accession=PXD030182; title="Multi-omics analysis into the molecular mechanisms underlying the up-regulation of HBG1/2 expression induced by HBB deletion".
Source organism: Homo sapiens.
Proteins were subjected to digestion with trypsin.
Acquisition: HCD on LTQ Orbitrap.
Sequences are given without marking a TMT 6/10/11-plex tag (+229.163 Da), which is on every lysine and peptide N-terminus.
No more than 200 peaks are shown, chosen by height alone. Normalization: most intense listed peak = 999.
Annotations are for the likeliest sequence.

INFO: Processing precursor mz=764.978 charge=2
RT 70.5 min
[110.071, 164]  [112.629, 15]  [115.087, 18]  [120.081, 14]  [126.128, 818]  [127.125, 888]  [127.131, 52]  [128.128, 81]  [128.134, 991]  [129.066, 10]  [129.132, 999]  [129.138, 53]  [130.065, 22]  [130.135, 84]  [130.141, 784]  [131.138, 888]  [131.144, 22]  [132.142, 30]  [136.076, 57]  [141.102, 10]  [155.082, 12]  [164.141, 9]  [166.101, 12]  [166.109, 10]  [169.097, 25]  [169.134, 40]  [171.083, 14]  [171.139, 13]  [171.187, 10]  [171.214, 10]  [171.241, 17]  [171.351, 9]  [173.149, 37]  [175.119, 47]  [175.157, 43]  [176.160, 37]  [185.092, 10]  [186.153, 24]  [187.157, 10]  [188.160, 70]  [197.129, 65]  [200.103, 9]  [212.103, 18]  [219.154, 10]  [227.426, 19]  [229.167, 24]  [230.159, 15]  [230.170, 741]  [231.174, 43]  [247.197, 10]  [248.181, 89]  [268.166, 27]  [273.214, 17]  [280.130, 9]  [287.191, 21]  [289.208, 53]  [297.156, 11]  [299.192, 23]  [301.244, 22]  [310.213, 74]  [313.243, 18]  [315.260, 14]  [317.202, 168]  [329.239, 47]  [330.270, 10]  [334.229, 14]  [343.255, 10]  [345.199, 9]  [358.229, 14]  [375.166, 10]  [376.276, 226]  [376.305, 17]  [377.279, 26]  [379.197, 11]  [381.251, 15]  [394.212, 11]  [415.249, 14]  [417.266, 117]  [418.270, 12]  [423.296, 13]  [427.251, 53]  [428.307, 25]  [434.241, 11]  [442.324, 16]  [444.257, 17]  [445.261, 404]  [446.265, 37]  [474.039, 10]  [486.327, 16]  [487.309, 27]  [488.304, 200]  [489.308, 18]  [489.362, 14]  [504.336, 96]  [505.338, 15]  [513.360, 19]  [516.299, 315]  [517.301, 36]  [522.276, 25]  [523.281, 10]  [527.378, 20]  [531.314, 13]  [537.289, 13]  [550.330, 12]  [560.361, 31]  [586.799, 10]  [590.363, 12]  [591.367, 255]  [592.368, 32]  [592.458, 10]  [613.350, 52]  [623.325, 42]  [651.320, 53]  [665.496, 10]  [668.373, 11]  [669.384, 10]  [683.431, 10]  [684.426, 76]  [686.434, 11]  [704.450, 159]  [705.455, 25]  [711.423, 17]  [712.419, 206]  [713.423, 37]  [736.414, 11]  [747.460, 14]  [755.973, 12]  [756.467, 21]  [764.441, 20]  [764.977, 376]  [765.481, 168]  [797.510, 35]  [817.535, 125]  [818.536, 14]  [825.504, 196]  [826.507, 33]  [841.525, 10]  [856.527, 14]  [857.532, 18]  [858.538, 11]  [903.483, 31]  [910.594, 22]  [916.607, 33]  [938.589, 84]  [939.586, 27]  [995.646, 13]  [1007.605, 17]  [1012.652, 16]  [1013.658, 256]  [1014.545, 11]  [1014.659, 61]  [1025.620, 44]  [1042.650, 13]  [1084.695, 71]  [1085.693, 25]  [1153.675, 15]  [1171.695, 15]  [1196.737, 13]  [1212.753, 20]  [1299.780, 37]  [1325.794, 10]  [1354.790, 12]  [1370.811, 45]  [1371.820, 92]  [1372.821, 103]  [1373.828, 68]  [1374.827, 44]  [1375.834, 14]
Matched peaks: y1 376.276; y2 504.336; y3 591.367; y4 704.450; y5 817.535; y6 916.607; y7 1013.658; y8 1084.695; y9 1212.753; b1 317.202; b2 445.261; b3 516.299; b4 613.350; b5 712.419; b6 825.504; b7 938.589; b8 1025.620; b9 1153.675; y2-18 486.327; y2-17 487.309; y4-18 686.434; y7-18 995.646; b2-18 427.251; b8-18 1007.605; a1 289.208; a2 417.266; a3 488.304; a5 684.426; a6 797.510; a7 910.594; prec-18^2 755.973; prec-17^2 756.467; prec^2 764.977; int. AP-28 141.102; int. AP 169.097; int. PV-28 169.134; int. PV 197.129; int. QA 200.103; int. APV 268.166; int. QAP 297.156; int. PVL 310.213; int. APVL 381.251; int. PVLL 423.296; intact tag 230.170; tag reporter 126.128; tag reporter 127.125; tag reporter 127.131; tag reporter 128.128; tag reporter 128.134; tag reporter 129.132; tag reporter 129.138; tag reporter 130.135; tag reporter 130.141; tag reporter 131.138; tag reporter 131.144; tag reporter 13C 132.142; intact tag 13C 231.174; y1 13C 377.279; a2 13C 418.270; b2 13C 446.265; a3 13C 489.308; y2 13C 505.338; b3 13C 517.301; y3 13C 592.368; y4 13C 705.455; b5 13C 713.423; prec^2 13C 765.481; y5 13C 818.536; b6 13C 826.507; b7 13C 939.586; y7 13C 1014.659; y8 13C 1085.693
Best candidate: SQAPVLLSQK, probability 0.99
Modified residues: only the fixed ones; Molecular formula: C63[13C]8H123N15[15N]2O19; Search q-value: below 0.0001